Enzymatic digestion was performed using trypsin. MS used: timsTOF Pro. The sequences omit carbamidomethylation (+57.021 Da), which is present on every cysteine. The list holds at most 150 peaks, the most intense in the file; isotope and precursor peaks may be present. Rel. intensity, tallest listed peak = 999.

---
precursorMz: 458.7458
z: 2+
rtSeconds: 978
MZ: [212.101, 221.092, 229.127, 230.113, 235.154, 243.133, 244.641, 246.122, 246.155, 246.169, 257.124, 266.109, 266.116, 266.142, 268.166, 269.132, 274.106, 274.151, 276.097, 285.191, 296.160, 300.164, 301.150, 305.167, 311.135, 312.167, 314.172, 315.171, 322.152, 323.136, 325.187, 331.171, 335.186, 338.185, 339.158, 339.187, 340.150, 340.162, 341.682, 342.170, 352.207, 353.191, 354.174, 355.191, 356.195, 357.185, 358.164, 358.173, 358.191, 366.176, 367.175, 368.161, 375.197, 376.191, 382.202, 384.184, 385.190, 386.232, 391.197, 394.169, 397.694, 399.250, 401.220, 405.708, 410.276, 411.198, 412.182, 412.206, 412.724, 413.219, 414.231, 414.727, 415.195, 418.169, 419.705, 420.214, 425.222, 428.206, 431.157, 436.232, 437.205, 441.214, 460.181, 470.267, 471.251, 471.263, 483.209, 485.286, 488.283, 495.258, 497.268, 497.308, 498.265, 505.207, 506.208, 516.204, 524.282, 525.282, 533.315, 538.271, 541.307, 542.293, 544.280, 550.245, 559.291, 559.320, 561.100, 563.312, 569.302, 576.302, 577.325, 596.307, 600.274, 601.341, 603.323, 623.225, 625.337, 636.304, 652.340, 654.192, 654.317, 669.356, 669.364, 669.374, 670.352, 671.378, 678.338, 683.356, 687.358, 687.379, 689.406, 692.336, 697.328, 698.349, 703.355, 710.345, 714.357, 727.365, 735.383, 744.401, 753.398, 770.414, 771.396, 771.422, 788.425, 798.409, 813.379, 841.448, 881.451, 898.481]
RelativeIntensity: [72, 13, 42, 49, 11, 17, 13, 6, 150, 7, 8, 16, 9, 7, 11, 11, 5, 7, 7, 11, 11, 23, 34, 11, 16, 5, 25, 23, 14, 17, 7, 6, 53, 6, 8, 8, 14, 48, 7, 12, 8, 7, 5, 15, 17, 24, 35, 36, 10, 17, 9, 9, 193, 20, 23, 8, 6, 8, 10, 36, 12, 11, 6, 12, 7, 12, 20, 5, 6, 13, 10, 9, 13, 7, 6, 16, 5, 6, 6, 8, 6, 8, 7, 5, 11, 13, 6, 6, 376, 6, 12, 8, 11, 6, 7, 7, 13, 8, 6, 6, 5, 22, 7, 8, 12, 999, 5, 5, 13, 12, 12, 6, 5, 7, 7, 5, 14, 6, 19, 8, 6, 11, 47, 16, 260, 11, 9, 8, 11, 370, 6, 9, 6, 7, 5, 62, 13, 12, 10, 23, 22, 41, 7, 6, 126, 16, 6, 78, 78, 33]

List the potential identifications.
GATQAIEAR (confident, 99%)

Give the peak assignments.
- b3-H2O, 212.10
- y2-NH3, 229.13
- b3, 230.11
- int(IE), 243.13
- y2, 246.16
- int(AIE-H2O), 296.16
- int(ATQ), 301.15
- int(AIE), 314.17
- y6-H2O^2, 335.19
- b4-H2O, 340.16
- y3-H2O, 357.19
- b4, 358.17
- y3-H2O iso1, 358.19
- y3, 375.20
- b5-H2O, 411.20
- b5-NH3, 412.18
- y4-H2O, 470.27
- y4-NH3, 471.25
- y4, 488.28
- b6-H2O, 524.28
- b6-H2O iso1, 525.28
- y5-H2O, 541.31
- b6, 542.29
- y5, 559.32
- y6-H2O, 669.36
- y6-NH3, 670.35
- y6, 687.38
- y7-H2O, 770.41
- y7-NH3, 771.40
- y7-H2O iso1, 771.42
- y7, 788.43
- y8-H2O, 841.45